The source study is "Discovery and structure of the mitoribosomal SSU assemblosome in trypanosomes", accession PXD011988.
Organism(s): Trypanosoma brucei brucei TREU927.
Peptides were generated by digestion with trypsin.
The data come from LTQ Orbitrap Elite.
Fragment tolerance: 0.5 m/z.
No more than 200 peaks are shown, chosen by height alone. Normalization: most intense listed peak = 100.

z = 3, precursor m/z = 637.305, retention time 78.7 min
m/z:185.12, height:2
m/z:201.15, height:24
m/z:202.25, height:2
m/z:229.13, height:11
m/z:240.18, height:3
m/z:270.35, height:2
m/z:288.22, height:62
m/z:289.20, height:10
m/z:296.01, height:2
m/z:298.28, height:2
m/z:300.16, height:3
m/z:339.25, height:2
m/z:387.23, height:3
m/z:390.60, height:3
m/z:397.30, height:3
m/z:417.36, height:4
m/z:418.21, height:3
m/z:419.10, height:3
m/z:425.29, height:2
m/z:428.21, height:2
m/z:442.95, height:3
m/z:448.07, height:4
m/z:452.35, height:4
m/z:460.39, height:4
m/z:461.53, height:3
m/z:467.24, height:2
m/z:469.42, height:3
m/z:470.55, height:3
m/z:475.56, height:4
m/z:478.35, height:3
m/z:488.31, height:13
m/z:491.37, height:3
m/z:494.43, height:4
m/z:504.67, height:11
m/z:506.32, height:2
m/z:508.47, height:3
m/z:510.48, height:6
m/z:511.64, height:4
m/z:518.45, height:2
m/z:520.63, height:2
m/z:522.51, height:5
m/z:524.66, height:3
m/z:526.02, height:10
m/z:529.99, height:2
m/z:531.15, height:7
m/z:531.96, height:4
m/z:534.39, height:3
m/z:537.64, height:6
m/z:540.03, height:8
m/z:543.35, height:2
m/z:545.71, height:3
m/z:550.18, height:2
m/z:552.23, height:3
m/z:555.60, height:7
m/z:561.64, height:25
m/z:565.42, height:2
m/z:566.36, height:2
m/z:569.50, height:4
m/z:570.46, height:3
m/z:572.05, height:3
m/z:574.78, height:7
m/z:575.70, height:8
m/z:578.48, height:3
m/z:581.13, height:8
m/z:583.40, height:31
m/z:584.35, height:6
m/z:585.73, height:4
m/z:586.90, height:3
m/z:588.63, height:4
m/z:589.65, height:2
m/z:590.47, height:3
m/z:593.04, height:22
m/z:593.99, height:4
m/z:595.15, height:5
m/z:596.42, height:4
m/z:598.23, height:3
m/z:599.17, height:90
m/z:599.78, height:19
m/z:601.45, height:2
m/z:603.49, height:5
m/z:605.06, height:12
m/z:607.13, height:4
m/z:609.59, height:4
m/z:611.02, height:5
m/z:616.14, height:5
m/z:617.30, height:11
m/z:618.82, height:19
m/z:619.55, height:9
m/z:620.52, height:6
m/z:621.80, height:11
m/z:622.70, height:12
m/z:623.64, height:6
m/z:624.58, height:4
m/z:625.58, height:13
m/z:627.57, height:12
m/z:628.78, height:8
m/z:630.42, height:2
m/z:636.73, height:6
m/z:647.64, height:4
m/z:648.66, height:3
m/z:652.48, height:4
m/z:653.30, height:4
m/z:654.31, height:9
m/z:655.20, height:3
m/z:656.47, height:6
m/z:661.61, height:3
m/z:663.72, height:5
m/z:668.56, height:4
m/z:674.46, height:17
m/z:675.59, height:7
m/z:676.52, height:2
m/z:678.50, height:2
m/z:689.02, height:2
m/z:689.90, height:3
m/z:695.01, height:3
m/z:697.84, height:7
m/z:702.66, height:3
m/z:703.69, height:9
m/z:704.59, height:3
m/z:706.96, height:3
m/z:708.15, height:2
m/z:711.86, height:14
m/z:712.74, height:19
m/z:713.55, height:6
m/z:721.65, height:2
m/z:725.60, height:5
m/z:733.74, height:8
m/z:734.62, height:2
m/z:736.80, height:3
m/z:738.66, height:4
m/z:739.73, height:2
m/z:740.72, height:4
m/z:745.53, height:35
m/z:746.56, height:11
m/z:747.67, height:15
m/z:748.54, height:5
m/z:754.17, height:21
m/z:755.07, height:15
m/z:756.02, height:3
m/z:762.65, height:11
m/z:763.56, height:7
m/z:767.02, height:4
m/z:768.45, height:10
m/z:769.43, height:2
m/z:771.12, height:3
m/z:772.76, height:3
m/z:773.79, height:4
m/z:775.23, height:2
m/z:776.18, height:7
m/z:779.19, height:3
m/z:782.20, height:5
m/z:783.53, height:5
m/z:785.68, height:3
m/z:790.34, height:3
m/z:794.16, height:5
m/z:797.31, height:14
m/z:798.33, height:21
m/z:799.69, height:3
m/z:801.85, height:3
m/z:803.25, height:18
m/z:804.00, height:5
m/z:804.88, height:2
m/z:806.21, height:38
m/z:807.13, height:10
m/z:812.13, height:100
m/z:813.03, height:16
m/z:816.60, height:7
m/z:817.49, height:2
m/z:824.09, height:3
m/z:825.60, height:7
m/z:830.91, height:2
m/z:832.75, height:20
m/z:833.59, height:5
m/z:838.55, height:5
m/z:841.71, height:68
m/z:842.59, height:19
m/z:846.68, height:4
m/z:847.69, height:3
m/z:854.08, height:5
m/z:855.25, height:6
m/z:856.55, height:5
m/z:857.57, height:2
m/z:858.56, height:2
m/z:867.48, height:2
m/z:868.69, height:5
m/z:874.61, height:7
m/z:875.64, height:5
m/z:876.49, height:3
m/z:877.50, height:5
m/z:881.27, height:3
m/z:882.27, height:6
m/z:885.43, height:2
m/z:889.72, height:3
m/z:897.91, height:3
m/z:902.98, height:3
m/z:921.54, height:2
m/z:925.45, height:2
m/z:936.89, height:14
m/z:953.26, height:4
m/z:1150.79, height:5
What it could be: unknown
Precursor neutral mass: 1908.893 Da